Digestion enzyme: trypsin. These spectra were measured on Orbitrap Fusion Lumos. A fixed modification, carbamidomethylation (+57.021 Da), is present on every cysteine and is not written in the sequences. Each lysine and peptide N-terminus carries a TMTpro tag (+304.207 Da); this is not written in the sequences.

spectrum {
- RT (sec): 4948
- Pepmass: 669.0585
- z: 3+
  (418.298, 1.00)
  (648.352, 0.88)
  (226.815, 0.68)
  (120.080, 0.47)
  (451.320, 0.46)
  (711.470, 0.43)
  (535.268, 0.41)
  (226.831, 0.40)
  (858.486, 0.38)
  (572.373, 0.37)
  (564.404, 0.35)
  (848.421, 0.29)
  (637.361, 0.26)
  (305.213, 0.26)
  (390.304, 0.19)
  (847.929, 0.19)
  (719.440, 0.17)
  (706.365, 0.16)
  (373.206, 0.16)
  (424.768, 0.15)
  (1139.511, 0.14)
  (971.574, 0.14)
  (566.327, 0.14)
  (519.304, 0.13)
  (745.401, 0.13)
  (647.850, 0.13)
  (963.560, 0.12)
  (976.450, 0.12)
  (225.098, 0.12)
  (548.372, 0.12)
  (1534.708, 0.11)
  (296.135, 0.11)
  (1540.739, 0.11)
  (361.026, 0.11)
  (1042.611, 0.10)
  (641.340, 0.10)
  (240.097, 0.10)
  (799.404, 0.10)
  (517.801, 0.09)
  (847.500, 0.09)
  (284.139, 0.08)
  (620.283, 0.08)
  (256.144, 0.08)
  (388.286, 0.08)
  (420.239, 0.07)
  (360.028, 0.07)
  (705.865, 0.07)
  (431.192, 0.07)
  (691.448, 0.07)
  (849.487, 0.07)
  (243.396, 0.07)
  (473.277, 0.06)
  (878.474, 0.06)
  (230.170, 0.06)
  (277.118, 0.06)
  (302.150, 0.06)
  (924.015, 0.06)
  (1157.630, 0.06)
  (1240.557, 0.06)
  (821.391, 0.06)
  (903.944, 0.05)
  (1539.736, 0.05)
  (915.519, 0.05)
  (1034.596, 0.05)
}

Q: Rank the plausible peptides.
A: DDIPLLAN[Deamidated]HFLK
Match probability: 99%

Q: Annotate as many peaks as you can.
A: 120.08 -> imm(F), 305.21 -> intact tag, 420.24 -> b1, 424.77 -> y4^2+, 451.32 -> y1, 517.80 -> y6^2+, 535.27 -> b2, 564.40 -> y2, 647.85 -> b9^2+, 648.35 -> b3, 711.47 -> y3, 745.40 -> b4, 858.49 -> b5, 963.56 -> y5, 971.57 -> b6, 1034.60 -> y6, 1042.61 -> b7, 1157.63 -> b8

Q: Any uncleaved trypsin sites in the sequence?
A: Zero.